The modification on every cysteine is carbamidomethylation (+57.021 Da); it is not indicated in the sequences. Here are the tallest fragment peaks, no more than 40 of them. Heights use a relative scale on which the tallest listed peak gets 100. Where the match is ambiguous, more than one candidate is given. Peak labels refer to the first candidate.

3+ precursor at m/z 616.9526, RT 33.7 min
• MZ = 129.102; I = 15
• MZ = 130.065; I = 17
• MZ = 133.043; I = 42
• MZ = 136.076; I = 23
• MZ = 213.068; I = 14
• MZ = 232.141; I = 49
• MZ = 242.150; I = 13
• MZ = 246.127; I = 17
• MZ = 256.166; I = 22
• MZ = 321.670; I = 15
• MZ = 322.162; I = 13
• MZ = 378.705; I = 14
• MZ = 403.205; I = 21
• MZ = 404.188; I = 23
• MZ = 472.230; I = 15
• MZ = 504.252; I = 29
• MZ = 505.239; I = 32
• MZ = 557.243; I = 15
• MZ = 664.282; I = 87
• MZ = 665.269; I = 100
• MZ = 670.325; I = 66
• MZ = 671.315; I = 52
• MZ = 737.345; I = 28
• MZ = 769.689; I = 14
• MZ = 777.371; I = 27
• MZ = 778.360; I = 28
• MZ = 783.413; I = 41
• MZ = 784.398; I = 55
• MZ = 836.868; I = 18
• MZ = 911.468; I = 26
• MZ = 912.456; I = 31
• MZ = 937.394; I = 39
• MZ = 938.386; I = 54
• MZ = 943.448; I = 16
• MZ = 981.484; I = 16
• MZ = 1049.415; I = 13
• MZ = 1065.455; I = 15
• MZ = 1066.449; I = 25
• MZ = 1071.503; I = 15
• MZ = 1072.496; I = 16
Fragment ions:
232.141 → y2
404.188 → y4
505.239 → y5
665.269 → y6
778.360 → y7
938.386 → y8
1066.449 → y9
557.243 → b5
670.325 → b6
783.413 → b7
911.468 → b8
1071.503 → b9
1049.415 → y9-17
242.150 → internal LQ
133.043 → imm. C(cam)
Proposed peptides: {"DNRGNLLQCICTGN[Deamidated]GR": "99%"}
Modified residues: deamidation on N14; Formula: C71H121N27O27S2; Calculated monoisotopic mass: 1847.8367 Da; Matched intensity: 46%; Bonds covered: 9 of 15; Measured neutral mass: 1847.836 Da

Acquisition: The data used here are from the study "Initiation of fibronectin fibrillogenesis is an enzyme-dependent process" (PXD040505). Taxon: Homo sapiens. Protein digestion was performed with trypsin. Fragmentation | HCD.